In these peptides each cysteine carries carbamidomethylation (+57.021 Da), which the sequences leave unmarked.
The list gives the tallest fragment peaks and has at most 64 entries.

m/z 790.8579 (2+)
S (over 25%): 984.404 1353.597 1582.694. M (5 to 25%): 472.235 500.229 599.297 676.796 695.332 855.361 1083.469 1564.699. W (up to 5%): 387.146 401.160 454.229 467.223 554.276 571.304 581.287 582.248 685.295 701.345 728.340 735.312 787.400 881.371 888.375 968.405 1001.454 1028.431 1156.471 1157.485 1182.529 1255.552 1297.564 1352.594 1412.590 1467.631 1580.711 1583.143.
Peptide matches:
1) LDPVEFDDTCIEK - very likely, 90%
Formula: C68H105N15O26S
Calculated monoisotopic mass: 1579.7076 Da
Mass error: -4.0 ppm
Intensity explained: 7%
Backbone bonds with an ion: 6 of 12
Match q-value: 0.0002
Residues whose order the peaks leave open: D7-K13
Fragment matches:
- y9, 1156.471
- y10, 1255.552
- y11, 1352.594
- y11²⁺, 676.796
- y12, 1467.631
- b5, 554.276
- b6, 701.345
- parent, 1580.711
Probably mixed in: LGDDVVECLDYER, charge 2, m/z 791.85; its peaks: y3 467.223, b5 500.229, y4 582.248, b6 599.297, y5 695.332, b7 728.340, y6 855.361, b8 888.375, y7 984.404, b9 1001.454, y8 1083.469, y9 1182.529, y10 1297.564, y11 1412.590

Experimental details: Taxon: Periconia digitata. Sample details: strain: Y3 (CNCM I-4278); material: mycelium. The protease used was trypsin. Analysis was carried out on timsTOF Pro.